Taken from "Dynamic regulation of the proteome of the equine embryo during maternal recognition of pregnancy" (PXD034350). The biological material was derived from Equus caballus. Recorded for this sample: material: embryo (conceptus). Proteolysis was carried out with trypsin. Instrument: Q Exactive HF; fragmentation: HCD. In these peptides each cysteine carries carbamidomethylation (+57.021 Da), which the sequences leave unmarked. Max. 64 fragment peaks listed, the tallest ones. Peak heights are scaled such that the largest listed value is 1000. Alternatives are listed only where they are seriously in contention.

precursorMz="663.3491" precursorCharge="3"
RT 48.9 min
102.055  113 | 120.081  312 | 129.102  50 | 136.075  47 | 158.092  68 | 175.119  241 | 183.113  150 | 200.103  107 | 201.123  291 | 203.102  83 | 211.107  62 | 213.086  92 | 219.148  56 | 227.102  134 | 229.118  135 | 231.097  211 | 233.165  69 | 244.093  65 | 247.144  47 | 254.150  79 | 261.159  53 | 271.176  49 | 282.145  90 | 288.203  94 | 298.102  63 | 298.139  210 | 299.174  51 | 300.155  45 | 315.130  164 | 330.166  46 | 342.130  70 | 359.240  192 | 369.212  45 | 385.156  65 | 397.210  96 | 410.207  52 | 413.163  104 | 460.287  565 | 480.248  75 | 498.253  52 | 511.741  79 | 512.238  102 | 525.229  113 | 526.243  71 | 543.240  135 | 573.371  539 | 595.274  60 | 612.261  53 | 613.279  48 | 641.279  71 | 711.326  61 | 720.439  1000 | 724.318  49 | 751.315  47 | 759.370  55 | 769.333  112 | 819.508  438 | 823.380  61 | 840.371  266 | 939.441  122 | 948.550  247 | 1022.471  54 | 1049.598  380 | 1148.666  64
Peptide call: EVAQDPEAVTEVFLTALR [99%]
PTMs: none; Calculated mass: 1987.0262 Da; Precursor mass error: -0.4 ppm; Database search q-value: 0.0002; Taxon: Equus caballus; Observed mass: 1987.025 Da
Fragment matches:
* 720.439 = y6+
* 460.287 = y4+
* 573.371 = y5+
* 819.508 = y7+
* 1049.598 = y9+
* 120.081 = imm. F
* 201.123 = a2+
* 840.371 = b8+
* 948.550 = y8+
* 175.119 = y1+
* 231.097 = internal TE
* 298.139 = internal PEA
* 359.240 = y3+
* 315.130 = internal AQD
* 543.240 = b5+
* 229.118 = b2+
* 227.102 = internal PE
* 939.441 = b9+
* 525.229 = b5-H2O+
* 102.055 = a1+
* 769.333 = b7+
* 200.103 = internal AQ
* 413.163 = internal DPEA
* 397.210 = internal PEAV
* 288.203 = y2+
* 213.086 = internal DP
* 282.145 = b3-H2O+
* 203.102 = internal TE-CO
* 342.130 = internal DPE
* 233.165 = internal FL-CO
* 158.092 = y1-NH3+
* 244.093 = internal QD
* 1148.666 = y10+
* 211.107 = b2-H2O+
* 219.148 = internal VF-CO
* 1022.471 = b10-H2O+
* 261.159 = internal FL
* 498.253 = internal PEAVT
* 410.207 = b4-H2O+
* 271.176 = y2-NH3+
* 247.144 = internal VF
* 330.166 = internal VTE
* 300.155 = b3+